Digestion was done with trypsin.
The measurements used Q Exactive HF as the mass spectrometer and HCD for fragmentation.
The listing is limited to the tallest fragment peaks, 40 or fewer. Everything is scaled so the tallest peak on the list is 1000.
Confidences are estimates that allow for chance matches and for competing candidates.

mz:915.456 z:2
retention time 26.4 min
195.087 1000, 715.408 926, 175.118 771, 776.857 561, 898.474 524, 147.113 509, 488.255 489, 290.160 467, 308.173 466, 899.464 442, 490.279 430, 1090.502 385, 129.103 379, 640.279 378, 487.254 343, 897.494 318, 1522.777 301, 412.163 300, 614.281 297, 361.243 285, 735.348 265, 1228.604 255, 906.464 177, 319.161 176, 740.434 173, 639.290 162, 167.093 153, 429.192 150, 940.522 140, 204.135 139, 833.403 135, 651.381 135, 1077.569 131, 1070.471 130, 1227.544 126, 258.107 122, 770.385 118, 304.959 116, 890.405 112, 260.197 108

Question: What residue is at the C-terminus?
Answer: The residue is lysine (K).

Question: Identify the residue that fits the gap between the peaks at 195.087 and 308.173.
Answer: The distance between the peaks is 113.086, which fits the residue mass of leucine or isoleucine (L/I), 113.084.

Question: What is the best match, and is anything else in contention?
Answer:
#1 HGIGTDATHAEHIETIK (confidence 99%)

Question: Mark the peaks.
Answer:
129.103  y1-H2O
147.113  y1
167.093  a2
195.087  b2
260.197  y2
290.160  b3-H2O
308.173  b3
361.243  y3
490.279  y4
614.281  b12²⁺
735.348  b14²⁺
740.434  y6
776.857  b15-H2O²⁺
833.403  b16-H2O²⁺
890.405  b9
906.464  prec-H2O²⁺
940.522  y8
1077.569  y9
1090.502  b11
1227.544  b12
1522.777  y14

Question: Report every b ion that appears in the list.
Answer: b2, b3, b9, b11, b12 and b14.

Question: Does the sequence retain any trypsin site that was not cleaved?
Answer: None were missed.

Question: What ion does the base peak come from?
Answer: The identity of the m/z 195.087 peak is b2: the first 2 residues (HG), charge 1+.

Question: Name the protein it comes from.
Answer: DNA topoisomerase 3-alpha (Top3a, O70157), residues 530 to 546.